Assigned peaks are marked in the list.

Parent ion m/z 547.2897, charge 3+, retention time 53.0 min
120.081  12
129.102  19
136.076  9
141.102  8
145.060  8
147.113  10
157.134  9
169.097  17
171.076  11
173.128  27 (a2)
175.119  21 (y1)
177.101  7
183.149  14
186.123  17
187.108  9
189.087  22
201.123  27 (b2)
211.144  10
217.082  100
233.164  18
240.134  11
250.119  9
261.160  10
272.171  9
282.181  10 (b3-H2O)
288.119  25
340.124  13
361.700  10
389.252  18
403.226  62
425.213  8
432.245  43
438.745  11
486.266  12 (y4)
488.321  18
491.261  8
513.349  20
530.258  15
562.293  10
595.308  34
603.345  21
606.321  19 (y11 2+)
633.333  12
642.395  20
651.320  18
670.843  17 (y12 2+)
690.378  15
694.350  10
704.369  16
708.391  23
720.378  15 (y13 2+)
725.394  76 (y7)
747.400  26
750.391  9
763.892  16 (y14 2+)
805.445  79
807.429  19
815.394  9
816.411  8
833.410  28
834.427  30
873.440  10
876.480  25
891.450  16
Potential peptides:
1) LSVETEAK(+57.02)PAAPVDR (prob. 70%)

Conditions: Digestion protease: trypsin. The fragmentation method was HCD, and the measurements were made on Orbitrap Exploris 480.